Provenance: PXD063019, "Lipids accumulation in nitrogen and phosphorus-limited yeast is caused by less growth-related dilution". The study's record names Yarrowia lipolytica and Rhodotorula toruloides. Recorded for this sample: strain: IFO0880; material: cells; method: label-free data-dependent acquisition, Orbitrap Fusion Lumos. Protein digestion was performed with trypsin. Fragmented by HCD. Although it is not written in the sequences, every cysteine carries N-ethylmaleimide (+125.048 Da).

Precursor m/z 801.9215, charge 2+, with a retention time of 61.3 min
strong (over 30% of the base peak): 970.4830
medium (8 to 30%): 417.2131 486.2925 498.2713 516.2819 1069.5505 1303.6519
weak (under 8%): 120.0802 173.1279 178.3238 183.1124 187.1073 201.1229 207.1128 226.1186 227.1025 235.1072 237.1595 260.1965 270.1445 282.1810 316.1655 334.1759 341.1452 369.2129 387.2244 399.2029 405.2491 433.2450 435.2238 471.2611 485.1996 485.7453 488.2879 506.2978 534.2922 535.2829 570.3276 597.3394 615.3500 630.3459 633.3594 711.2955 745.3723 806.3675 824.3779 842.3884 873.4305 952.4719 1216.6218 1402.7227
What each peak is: 120.0802 immonium F | 173.1279 a2 | 183.1124 b2-H2O | 187.1073 int. VS | 201.1229 b2 | 207.1128 int. SF-CO | 226.1186 int. PQ | 227.1025 int. PE | 235.1072 int. SF | 260.1965 y2 | 282.1810 b3-H2O | 316.1655 int. VSF-H2O | 334.1759 int. VSF | 341.1452 int. PQD | 369.2129 b4-H2O | 387.2244 b4 | 433.2450 int. VSFV | 435.2238 int. TVSF | 485.1996 int. PQDGS | 485.7453 y9++ | 486.2925 y4 | 506.2978 a5 | 516.2819 b5-H2O | 534.2922 b5 | 535.2829 y10++ | 615.3500 b6-H2O | 630.3459 y6 | 633.3594 b6 | 745.3723 y7 | 873.4305 y8 | 952.4719 y9-H2O | 970.4830 y9 | 1069.5505 y10 | 1216.6218 y11 | 1303.6519 y12 | 1402.7227 y13
Best candidate: VTVSFVPQDGSPELK (99%)
Modified residues: none
Intensity explained: 86%
Bond coverage: 10 of 14
Precursor neutral mass: 1601.828 Da